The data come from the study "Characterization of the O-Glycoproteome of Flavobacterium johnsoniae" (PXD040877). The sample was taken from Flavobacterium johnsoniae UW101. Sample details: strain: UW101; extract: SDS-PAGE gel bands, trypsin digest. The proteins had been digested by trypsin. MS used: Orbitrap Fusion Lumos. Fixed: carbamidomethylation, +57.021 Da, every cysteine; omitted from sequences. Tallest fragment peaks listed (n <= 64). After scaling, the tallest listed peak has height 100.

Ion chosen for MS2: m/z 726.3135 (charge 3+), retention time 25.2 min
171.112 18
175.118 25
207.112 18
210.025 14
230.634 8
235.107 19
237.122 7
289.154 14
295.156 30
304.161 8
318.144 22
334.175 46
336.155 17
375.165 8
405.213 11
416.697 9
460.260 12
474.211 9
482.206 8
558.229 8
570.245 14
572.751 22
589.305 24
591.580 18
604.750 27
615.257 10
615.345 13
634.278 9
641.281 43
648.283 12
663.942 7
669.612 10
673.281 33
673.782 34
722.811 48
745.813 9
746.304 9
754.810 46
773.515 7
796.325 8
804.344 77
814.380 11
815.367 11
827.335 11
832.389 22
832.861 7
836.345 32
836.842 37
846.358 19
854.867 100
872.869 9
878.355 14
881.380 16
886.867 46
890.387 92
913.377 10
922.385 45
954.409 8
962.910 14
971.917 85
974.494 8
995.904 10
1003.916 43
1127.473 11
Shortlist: {"GIYATYYHGGM[+15.9949]DQDERER": "very strong"}
Elemental formula: C92H133N27O33S; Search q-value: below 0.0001; Source protein: DEAD/DEAH box helicase domain protein (Fjoh_2613, A5FGM8); Protein positions: 254-271; Species: Flavobacterium johnsoniae; Precursor neutral mass: 2175.919 Da; Order not shown by the fragments: G1-I2, G9-M11, Q13-D14
Peak assignments:
171.112 18 b2
175.118 25 y1
207.112 18 ?
210.025 14 ?
230.634 8 y3++
235.107 19 ?
237.122 7 ?
289.154 14 ?
295.156 30 y4++
304.161 8 y2
318.144 22 int(YAT-H2O)
334.175 46 b3
336.155 17 int(YAT)
375.165 8 ?
405.213 11 b4
416.697 9 y6++
460.260 12 y3
474.211 9 y7++
482.206 8 ?
558.229 8 ?
570.245 14 ?
572.751 22 y10-CH4SO++
589.305 24 y4
591.580 18 ?
604.750 27 y10++
615.257 10 y15+++
615.345 13 ?
634.278 9 ?
641.281 43 ?
648.283 12 ?
663.942 7 ?
669.612 10 y16+++
673.281 33 b12++
673.782 34 b12++ iso1
722.811 48 y12-CH4SO++
745.813 9 y12-H2O++
746.304 9 y12-NH3++
754.810 46 y12++
773.515 7 ?
796.325 8 ?
804.344 77 y13-CH4SO++
814.380 11 b7-H2O
815.367 11 y6-NH3
827.335 11 y13-H2O++
832.389 22 b7
832.861 7 ?
836.345 32 y13++
836.842 37 y13++ iso1
846.358 19 ?
854.867 100 y14-CH4SO++
872.869 9 ?
878.355 14 y14-NH3++
881.380 16 ?
886.867 46 y14++
890.387 92 y15-CH4SO++
913.377 10 y15-H2O++
922.385 45 y15++
954.409 8 ?
962.910 14 ?
971.917 85 y16-CH4SO++
974.494 8 ?
995.904 10 ?
1003.916 43 y16++
1127.473 11 ?